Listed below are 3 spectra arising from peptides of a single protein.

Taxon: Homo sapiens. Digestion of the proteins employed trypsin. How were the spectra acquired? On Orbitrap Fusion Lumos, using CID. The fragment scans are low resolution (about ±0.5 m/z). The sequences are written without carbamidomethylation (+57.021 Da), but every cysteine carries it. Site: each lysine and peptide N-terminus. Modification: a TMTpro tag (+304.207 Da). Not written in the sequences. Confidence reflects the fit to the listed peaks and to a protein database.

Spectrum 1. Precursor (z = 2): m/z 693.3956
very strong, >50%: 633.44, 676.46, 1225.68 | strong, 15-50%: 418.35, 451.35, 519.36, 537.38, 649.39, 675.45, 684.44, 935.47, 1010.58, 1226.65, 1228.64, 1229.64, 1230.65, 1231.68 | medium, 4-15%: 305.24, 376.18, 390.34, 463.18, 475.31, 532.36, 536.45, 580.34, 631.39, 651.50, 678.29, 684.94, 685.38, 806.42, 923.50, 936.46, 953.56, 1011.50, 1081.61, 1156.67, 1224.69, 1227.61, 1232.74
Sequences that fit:
  ASSQQEK (confident, 99%)
Annotated peaks: 684.44 = prec-H2O(2+); 1010.58 = y6; 935.47 = b6; 451.35 = y1; 376.18 = b1; 806.42 = b5; 923.50 = y5; 580.34 = y2; 678.29 = b4; 463.18 = b2; 532.36 = b3-H2O; 1011.50 = y6 isotope; 936.46 = b6 isotope

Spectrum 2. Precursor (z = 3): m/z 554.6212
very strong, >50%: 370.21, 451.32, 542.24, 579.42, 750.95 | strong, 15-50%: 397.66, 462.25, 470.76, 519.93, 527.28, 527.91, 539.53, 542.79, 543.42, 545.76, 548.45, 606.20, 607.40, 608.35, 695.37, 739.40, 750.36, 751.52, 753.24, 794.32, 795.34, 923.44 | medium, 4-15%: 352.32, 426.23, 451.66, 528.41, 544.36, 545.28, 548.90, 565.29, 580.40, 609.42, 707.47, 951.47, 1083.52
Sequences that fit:
  ETCVECQK (confident, 99%)
Annotated peaks: 451.32 = y1; 370.21 = y3(2+); 579.42 = y2; 542.24 = b6(2+); 923.44 = b5; 462.25 = b5(2+); 794.32 = b4; 606.20 = b7(2+); 795.34 = b4 isotope; 695.37 = b3; 739.40 = y3; 397.66 = b4(2+); 548.90 = prec-H2O(3+); 580.40 = y2 isotope; 1083.52 = b6

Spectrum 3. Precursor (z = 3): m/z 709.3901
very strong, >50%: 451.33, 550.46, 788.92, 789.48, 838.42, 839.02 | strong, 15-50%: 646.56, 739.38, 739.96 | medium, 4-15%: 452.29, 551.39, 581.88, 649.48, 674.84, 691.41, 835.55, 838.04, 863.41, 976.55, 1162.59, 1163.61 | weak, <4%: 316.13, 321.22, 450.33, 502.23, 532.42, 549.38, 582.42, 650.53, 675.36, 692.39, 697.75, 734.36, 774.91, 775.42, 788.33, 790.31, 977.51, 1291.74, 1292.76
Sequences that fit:
  SQDVELWEGEVVK (confident, 99%)
Annotated peaks: 788.92 = b11(2+); 838.42 = b12(2+); 550.46 = y2; 451.33 = y1; 739.38 = b10(2+); 646.56 = b8(2+); 551.39 = y2 isotope; 581.88 = b7(2+); 1162.59 = b7; 976.55 = b6; 649.48 = y3; 452.29 = y1 isotope; 835.55 = y5; 674.84 = b9(2+); 1163.61 = b7 isotope; 863.41 = b5; 977.51 = b6 isotope; 734.36 = b4; 650.53 = y3 isotope; 532.42 = y2-H2O; 1291.74 = b8; 502.23 = b2-H2O; 1292.76 = b8 isotope

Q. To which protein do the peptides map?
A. LIM domain and actin-binding protein 1 (LIMA1, Q9UHB6).

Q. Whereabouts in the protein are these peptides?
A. ETCVECQK (388-395), ASSQQEK (512-518), SQDVELWEGEVVK (726-738).

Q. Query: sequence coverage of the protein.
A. Covered residues: 28/759 (4%).